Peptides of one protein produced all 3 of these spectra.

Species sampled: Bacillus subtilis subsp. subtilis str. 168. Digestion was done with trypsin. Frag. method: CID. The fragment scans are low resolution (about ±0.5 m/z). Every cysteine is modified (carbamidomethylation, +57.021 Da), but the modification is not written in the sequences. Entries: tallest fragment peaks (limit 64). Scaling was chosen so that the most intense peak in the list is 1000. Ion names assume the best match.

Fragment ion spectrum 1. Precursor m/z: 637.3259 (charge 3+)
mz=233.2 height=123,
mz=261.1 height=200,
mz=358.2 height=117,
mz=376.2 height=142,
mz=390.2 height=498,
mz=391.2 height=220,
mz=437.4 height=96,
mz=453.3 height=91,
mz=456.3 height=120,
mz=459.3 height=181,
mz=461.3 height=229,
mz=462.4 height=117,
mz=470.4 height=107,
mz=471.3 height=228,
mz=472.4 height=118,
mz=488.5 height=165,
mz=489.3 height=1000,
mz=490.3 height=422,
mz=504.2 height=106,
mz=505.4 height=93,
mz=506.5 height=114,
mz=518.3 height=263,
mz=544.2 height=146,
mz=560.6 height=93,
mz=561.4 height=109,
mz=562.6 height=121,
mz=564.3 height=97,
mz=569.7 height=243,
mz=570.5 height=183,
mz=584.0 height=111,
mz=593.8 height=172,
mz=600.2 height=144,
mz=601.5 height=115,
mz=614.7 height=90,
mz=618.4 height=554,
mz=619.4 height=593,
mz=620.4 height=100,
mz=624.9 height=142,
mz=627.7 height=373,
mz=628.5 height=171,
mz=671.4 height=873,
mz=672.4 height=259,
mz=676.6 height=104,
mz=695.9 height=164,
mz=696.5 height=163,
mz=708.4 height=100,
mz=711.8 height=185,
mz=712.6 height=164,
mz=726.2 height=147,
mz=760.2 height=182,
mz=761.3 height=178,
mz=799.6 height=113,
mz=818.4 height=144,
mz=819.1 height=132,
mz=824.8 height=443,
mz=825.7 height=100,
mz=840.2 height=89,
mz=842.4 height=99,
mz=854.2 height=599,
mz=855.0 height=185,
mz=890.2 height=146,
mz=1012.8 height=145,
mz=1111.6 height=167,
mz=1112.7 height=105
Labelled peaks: y4 459.3; y6 671.4; y7 799.6; y12^2 695.9; y13^2 760.2; y14^2 824.8; y15^2 890.2; b9 1111.6; y6 isotope 672.4; b9 isotope 1112.7
Call: MMEKTFIMVKPDGVQR (prob. 99%)

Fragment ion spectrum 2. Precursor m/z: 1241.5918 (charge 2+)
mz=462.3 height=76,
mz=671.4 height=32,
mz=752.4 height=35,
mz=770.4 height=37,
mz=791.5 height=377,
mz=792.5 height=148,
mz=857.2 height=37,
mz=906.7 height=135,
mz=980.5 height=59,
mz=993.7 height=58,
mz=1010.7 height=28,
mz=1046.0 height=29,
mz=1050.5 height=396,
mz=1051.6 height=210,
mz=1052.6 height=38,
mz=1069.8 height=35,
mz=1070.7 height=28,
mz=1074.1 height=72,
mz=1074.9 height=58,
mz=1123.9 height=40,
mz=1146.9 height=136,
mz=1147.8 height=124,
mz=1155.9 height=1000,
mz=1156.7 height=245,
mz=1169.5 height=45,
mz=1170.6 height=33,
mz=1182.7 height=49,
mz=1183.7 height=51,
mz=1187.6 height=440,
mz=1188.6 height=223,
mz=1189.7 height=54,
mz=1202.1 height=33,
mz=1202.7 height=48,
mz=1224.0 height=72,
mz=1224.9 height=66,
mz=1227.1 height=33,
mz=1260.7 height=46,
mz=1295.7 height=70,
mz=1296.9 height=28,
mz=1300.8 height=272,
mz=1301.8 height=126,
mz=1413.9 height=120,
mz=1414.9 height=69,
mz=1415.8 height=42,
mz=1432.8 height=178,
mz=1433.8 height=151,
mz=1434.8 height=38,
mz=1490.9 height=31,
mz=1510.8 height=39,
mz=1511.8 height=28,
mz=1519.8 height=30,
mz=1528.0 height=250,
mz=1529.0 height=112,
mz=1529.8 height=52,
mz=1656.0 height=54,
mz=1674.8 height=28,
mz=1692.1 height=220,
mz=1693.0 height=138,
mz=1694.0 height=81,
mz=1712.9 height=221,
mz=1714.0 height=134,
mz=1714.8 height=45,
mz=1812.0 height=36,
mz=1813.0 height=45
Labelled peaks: y4 462.3; y7 791.5; y9 993.7; y10 1050.5; y11 1187.6; y12 1300.8; y13 1413.9; y14 1528.0; y15 1656.0; y16 1712.9; y16^2 857.2; y17 1812.0; y20^2 1074.1; y21^2 1155.9; b6 671.4; b7 770.4; b11 1182.7; b12 1295.7; b13 1432.8; b16 1692.1; y11-H2O 1169.5; y14-NH3 1510.8; y21-H2O^2 1146.9; b7-H2O 752.4; b16-NH3 1674.8; y17^2 or y8 906.7; y7 isotope 792.5; y11 isotope 1188.6; b12 isotope 1296.9; y12 isotope 1301.8; b13 isotope 1433.8; y14-NH3 isotope 1511.8; y14 isotope 1529.0; b16 isotope 1693.0; y16 isotope 1714.0; y17 isotope 1813.0
Call: GDYGMFVGKNIIHGSDSLESAER (prob. 99%)

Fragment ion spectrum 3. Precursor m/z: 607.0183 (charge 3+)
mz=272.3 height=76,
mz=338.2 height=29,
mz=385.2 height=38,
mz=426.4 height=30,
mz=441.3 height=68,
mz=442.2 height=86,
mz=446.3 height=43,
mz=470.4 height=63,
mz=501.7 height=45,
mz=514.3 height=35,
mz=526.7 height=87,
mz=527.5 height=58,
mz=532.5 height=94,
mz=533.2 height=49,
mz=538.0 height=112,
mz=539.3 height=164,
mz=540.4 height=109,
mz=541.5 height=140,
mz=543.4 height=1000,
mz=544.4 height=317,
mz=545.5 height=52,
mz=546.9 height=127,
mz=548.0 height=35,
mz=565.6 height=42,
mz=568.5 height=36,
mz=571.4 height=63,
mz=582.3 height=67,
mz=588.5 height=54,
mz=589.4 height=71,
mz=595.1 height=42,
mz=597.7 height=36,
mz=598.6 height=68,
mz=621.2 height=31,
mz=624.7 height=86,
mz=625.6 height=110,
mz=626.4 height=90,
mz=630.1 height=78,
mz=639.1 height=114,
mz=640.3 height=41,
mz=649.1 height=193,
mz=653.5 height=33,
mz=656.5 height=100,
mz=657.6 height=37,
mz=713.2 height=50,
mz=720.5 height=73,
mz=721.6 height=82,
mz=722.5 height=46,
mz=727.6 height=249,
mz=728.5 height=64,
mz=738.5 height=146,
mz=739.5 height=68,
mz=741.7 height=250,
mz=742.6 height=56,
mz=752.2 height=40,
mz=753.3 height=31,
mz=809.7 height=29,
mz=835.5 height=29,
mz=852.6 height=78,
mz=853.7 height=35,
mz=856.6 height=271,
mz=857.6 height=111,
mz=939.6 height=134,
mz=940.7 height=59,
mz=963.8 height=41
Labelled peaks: y4 446.3; y5 543.4; y6 656.5; y7 727.6; y8 856.6; y10^2 541.5; y11^2 598.6; y12^2 649.1; y14^2 741.7; b3 338.2; b7 738.5; b8 835.5; b9 963.8; b10^2 546.9; b12^2 639.1; b10-H2O^2 538.0; y10-H2O^2 or y15^3 532.5; y5 isotope 544.4; y6 isotope 657.6; y7 isotope 728.5; b7 isotope 739.5; y8 isotope 857.6
Call: (pyro)-QLIGKTNPKEALPGTIR (prob. 99%)

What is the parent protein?
Nucleoside diphosphate kinase (ndk, P31103).

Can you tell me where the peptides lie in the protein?
MMEKTFIMVKPDGVQR (1-16), QLIGKTNPKEALPGTIR (87-103), GDYGMFVGKNIIHGSDSLESAER (104-126).

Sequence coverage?
In residues: 56 of 149, or 38%.